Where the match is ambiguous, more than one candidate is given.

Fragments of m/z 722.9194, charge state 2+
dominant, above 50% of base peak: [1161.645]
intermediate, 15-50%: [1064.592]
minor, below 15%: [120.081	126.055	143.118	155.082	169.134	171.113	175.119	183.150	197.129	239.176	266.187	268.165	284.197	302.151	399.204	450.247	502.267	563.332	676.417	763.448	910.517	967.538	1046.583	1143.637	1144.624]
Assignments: 175.119: y1 +R, 450.247: y4 +GFA, 563.332: y5 +I, 676.417: y6 +L, 763.448: y7 +S, 910.517: y8 +F, 967.538: y9 +G, 1064.592: y10 +P, 1161.645: y11 +P, 171.113: b2 +GL, 284.197: b3 +L, 1046.583: y10-H2O, 1143.637: y11-H2O, 1144.624: y11-NH3, 266.187: b3-H2O, 143.118: a2, 155.082: PG internal, 302.151: PGF internal, 399.204: PPGF internal, 502.267: PGFSL internal, 120.081: immonium F
Leading candidate: GLLPPGFSLIGFAR
Chance of being right: 99%
Mods: none
Intensity explained: 96%
Backbone bonds with an ion: 10 of 13
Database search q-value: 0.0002
Taxon: Streptomyces rimosus
Precursor neutral mass: 1443.824 Da
Order taken from the database: G1-L2, G11-A13

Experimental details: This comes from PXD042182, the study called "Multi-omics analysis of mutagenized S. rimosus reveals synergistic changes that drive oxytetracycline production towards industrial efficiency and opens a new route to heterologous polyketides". The sample is from Streptomyces rimosus subsp. rimosus. Sample conditions: material: cells. Peptides were generated by digestion with trypsin. Instrument used: Q Exactive HF. Note that fragments of known charge are reported as if singly charged.